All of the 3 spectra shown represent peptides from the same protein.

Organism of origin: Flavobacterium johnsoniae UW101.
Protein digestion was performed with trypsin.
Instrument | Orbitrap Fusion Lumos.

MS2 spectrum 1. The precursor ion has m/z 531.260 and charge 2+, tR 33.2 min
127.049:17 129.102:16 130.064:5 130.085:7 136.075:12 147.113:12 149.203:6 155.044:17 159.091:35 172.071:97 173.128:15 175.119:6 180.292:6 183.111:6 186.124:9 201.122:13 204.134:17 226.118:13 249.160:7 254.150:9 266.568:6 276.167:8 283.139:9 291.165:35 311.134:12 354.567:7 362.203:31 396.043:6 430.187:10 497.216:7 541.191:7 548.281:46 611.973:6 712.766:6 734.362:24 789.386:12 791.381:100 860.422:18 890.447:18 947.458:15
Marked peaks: y1 +K (147.113) | y2 +G (204.134) | y3 +S (291.165) | y4 +A (362.203) | y5 +W (548.281) | y6 +W (734.362) | y7 +G (791.381) | y8 +V (890.447) | b2 +GN (172.071) | y1-H2O (129.102) | y1-NH3 (130.085) | y2-H2O (186.124) | b2-NH3 (155.044) | b4-NH3 (311.134) | b5-NH3 (497.216) | internal-GWW (430.187) | imm(W) (159.091)
Putative IDs: {"GNVGWWASGK": "99%"}

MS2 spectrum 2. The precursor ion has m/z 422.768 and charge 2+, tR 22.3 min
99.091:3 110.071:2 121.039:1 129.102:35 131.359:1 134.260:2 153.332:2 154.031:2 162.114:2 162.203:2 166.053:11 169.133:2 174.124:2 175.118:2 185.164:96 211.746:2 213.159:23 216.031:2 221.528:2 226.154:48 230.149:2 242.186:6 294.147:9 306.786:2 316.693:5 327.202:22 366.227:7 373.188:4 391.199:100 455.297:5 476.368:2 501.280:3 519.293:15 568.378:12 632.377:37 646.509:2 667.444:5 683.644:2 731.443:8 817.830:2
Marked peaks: y1 +M(ox) (166.053) | y2 +K (294.147) | y3 +P (391.199) | y4 +K (519.293) | y5 +L (632.377) | y5²⁺ (316.693) | y6 +V (731.443) | y6²⁺ (366.227) | b2 +LV (213.159) | y2-CH4SO (230.149) | y3-CH4SO (327.202) | y3-H2O (373.188) | y4-CH4SO (455.297) | y4-H2O (501.280) | y5-CH4SO (568.378) | y6-CH4SO (667.444) | a2 (185.164) | internal-KP (226.154) | internal-LK (242.186)
Putative IDs: {"LVLKPKM(ox)": "99%"}

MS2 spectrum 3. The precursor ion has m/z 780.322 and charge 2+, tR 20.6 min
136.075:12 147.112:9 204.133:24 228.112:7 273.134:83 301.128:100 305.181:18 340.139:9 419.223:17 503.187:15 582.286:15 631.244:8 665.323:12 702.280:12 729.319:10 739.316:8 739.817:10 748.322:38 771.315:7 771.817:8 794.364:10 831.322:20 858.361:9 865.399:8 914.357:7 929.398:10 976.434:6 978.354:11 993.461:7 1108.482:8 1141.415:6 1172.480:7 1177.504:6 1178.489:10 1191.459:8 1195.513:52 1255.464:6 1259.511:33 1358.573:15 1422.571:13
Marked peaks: y1 +K (147.112) | y2 +G (204.133) | y3 +T (305.181) | y4 +N (419.223) | y5 +Y (582.286) | y6 +M(ox) (729.319) | y7 +E (858.361) | y8 +A (929.398) | y10 +DQ (1172.480) | y11 +S (1259.511) | y12 +Y (1422.571) | b2 +HY (301.128) | b4 +SD (503.187) | b5 +Q (631.244) | b6 +A (702.280) | b7 +E (831.322) | b8 +M(ox) (978.354) | b9 +Y (1141.415) | b10 +N (1255.464) | y6-CH4SO (665.323) | y7-CH4SO (794.364) | y8-CH4SO (865.399) | y9-CH4SO (993.461) | y10-CH4SO (1108.482) | y11-CH4SO (1195.513) | y12-CH4SO (1358.573) | b8-CH4SO (914.357) | b10-CH4SO (1191.459) | a2 (273.134) | precursor-CH4SO²⁺ (748.322) | precursor-H2O²⁺ (771.315) | imm(Y) (136.075) | precursor-H2O²⁺ isotope (771.817)
Putative IDs: {"HYSDQAEM(ox)YNTGK": "99%"}

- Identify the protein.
  Peptidase S45, penicillin amidase (Fjoh_0502, A5FMN7).

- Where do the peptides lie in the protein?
  GNVGWWASGK (437-446), HYSDQAEMYNTGK (759-771), LVLKPKM (789-795).

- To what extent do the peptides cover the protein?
  The peptides include 30 of the 795 residues of the protein (4%).